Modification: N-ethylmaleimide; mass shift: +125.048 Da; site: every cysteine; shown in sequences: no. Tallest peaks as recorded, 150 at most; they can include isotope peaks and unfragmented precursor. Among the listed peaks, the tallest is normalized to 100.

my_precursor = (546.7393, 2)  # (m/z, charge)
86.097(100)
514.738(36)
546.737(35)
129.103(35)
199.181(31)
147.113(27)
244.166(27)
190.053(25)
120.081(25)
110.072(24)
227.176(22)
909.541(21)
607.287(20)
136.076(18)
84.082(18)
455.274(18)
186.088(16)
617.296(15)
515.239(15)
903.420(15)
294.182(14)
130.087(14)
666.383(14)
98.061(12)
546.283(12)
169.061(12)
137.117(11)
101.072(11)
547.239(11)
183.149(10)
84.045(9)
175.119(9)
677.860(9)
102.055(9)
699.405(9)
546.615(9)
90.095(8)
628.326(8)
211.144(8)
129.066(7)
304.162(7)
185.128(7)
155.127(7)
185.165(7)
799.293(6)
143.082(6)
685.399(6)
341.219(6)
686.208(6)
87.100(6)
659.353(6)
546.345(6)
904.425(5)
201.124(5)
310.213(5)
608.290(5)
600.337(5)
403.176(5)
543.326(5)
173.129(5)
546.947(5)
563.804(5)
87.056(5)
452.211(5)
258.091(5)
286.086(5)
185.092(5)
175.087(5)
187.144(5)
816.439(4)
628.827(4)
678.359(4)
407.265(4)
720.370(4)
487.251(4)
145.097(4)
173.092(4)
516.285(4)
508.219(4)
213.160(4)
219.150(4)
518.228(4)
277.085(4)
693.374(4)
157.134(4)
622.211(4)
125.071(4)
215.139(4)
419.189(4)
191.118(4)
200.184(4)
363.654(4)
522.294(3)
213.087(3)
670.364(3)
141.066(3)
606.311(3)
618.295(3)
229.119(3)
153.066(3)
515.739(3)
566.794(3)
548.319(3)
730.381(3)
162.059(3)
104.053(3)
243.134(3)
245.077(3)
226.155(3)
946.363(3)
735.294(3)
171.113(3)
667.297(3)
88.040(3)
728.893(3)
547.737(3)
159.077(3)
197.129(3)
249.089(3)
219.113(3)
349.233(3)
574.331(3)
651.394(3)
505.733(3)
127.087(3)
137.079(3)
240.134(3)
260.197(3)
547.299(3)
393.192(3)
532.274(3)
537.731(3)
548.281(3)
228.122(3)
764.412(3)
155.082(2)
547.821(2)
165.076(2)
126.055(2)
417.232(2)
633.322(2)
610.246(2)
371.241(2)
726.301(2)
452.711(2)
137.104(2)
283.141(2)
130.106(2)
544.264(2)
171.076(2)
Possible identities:
* [Acetyl]-M[Oxidation]DEHDIFK (prob. 99%)
Elemental formula: C47H69N11O17S
Share of listed intensity explained: 42%
Backbone bonds with an ion: 6 of 7
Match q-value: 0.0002
Observed mass: 1091.464 Da
Order not shown by the fragments: D2-E3
Marked peaks:
- immonium E-H2O, 84.05
- immonium K-NH3, 84.08
- immonium L/I, 86.10
- immonium L/I M+1, 87.10
- immonium D, 88.04
- immonium E, 102.06
- immonium M, 104.05
- immonium H, 110.07
- immonium F, 120.08
- y1-H2O, 129.10
- y1-NH3, 130.09
- y1-H2O M+1, 130.11
- y1, 147.11
- a1, 162.06
- b1, 190.05
- a2, 277.09
- y2, 294.18
- y3, 407.27
- y7²⁺, 452.21
- y7²⁺ M+1, 452.71
- parent-CH4SO²⁺, 514.74
- parent-CH4SO²⁺ M+1, 515.24
- parent-CH4SO²⁺ M+2, 515.74
- y4, 522.29
- parent-H2O²⁺, 537.73
- parent²⁺, 546.74
- parent²⁺ M+1, 547.24
- parent²⁺ M+2, 547.74
- b5-CH4SO, 622.21
- y5, 659.35
- b5, 686.21
- b6-CH4SO, 735.29
- b6, 799.29
- y7, 903.42
- y7 M+1, 904.43
- b7, 946.36

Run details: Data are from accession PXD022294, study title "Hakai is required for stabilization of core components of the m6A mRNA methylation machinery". Biological source: Drosophila melanogaster. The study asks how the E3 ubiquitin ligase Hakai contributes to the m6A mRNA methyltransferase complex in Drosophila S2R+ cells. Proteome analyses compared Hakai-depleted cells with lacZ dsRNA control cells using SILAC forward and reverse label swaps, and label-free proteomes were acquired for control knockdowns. Sample details: strain: S2R+; material: cells; silac mix: Hakai knockdown (heavy) vs lacZ control knockdown (light), forward. Digestion enzyme: trypsin. The instrument was Q Exactive Plus, and the fragmentation method was HCD.